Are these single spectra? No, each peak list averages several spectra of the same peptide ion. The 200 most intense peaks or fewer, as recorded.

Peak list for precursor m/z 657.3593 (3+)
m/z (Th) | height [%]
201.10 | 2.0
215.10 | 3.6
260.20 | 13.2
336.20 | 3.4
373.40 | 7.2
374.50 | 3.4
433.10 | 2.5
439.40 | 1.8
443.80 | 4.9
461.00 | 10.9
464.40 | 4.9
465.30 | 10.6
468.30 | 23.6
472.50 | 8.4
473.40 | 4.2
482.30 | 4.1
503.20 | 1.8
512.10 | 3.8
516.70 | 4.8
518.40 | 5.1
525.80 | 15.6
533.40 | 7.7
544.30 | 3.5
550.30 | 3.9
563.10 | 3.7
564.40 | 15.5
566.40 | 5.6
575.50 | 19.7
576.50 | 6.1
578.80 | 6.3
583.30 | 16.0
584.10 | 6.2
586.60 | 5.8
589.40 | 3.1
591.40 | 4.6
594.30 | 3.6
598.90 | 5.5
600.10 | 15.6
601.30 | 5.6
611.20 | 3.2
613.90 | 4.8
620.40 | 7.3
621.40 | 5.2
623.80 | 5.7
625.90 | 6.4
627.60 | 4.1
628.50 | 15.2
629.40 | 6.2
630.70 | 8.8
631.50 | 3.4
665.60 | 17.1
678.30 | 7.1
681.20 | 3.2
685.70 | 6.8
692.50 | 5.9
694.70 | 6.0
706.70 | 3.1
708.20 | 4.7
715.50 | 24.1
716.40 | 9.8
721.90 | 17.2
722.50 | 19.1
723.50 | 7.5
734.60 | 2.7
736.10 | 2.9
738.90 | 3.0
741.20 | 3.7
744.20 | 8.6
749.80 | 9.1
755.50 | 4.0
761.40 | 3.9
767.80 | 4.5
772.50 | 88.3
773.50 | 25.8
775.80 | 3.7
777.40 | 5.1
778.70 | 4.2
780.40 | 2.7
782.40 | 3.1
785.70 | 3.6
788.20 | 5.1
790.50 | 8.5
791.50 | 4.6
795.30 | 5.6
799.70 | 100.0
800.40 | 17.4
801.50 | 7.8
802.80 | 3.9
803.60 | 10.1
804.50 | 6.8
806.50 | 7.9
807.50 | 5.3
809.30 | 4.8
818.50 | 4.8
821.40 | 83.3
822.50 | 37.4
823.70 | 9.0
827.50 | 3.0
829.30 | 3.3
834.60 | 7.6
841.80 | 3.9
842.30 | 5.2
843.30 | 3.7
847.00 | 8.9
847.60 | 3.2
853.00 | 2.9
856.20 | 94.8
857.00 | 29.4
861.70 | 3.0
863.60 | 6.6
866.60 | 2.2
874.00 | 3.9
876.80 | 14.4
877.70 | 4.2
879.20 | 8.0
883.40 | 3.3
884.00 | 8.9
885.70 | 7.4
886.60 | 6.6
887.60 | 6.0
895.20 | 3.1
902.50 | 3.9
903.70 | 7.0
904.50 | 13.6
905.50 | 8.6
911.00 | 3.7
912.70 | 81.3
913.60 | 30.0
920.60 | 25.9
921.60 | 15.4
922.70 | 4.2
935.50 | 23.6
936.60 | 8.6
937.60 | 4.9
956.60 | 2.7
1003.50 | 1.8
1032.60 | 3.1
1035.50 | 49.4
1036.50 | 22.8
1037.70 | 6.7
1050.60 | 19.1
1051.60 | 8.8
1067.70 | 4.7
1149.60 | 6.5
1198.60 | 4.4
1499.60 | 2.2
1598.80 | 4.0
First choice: WPIDPLVVDYGDQVIIK
Probability correct: 99%
Molecular formula: C94H144N20O26 | Share of listed intensity explained: 59% | Bonds covered: 10 of 16 | Protein's organism: Schizosaccharomyces pombe | Order not fixed by the main ion series: W1-L6, D12-Q13
Assigned peaks: y2 260.20, y3 373.40, b8^2+ 461.00, y8^2+ 468.30, y4 472.50, y9^2+ 525.80, y10^2+ 575.50, y5-NH3 583.30, b10^2+ 600.10, b11^2+ 628.50, y6 715.50, y6 isotope 716.40, b6 722.50, b6 isotope 723.50, b13^2+ 749.80, y7 772.50, y7 isotope 773.50, b14-H2O^2+ 790.50, b14^2+ 799.70, b7-H2O 803.60, b7-H2O isotope 804.50, b7 821.40, b7 isotope 822.50, b15-H2O^2+ 847.00, b15^2+ 856.20, b16^2+ 912.70, b8 920.60, b8 isotope 921.60, y8 935.50, y8 isotope 936.60, b9 1035.50, b9 isotope 1036.50, y9 1050.60, y9 isotope 1051.60, y10 1149.60, b10 1198.60

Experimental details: Origin (species): Schizosaccharomyces pombe. Dissociation method: CID. The fragment scans are low resolution (about ±0.5 m/z).